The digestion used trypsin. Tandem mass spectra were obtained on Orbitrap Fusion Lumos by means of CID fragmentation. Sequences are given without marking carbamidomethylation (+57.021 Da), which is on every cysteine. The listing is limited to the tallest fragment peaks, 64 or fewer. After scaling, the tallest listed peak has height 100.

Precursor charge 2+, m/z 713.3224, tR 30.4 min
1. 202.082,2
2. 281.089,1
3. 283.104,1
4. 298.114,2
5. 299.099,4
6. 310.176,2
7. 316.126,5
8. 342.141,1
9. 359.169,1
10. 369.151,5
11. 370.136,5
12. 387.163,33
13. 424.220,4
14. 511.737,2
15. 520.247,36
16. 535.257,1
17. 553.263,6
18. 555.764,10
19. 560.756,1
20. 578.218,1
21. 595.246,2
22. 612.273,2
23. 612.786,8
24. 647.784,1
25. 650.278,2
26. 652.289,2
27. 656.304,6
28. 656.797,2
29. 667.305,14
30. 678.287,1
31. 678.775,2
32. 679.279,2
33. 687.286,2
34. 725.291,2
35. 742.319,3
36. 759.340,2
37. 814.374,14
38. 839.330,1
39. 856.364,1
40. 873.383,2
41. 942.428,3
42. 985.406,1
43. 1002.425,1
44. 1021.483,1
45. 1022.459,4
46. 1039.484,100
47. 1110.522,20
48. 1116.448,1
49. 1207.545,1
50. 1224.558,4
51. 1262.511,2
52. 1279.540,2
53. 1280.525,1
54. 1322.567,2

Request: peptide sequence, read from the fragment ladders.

Precursor record: m/z 713.3224 | charge 2+ | neutral mass 1424.630 Da.

Starting from water plus a proton (19.018), the y series reads from the C-terminus:
y2 310.176: +291.158 = a mass that would fit K + Y
y3 424.220: +114.044 = N
y4 553.263: +129.043 = E
y5 667.305: +114.042 = N
y6 814.374: +147.069 = F
y7 942.428: +128.054 = Q
y8 1039.484: +97.056 = P
y9 1110.522: +71.038 = A
y10 1224.558: +114.036 = N
From the end of the y ladder to the whole peptide (MH+): 201.08 = a mass that would fit N + S

Reading the b ions from the N-terminus, with a proton (1.007) as the start:
b2 202.082: +201.075 = a mass that would fit N + S
b3 316.126: +114.044 = N
b4 387.163: +71.037 = A
b6 612.273: +225.110 = a mass that would fit P + Q
b7 759.340: +147.067 = F
b8 873.383: +114.043 = N
b9 1002.425: +129.042 = E
b11 1279.540: +277.115 = a mass that would fit N + Y
Between the last b ion and the whole peptide (MH+ - H2O): 128.09 = K

Between the cleavages of b 1279.540 and y 310.176, by the precursor mass: 163.07 = Y

Sequence with mass gaps: (201.075 Da)NAPQFNENYK.

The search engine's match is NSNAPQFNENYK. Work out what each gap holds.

The gap of 201.075 is NS, calculated 201.075.
The peptide's calculated mass is 1424.632 Da.

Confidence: 99%
Interpreted peaks:
310.176 y2
424.220 y3
553.263 y4
667.305 y5
814.374 y6
942.428 y7
1039.484 y8
520.247 y8++
1110.522 y9
555.764 y9++
1224.558 y10
612.786 y10++
656.304 y11++
202.082 b2
316.126 b3
387.163 b4
612.273 b6
759.340 b7
873.383 b8
1002.425 b9
1279.540 b11
535.257 y4-H2O
650.278 y5-NH3
1021.483 y8-H2O
1022.459 y8-NH3
511.737 y8-NH3++
1207.545 y10-NH3
647.784 y11-NH3++
298.114 b3-H2O
299.099 b3-NH3
369.151 b4-H2O
370.136 b4-NH3
595.246 b6-NH3
742.319 b7-NH3
856.364 b8-NH3
985.406 b9-NH3
1262.511 b11-NH3
359.169 a4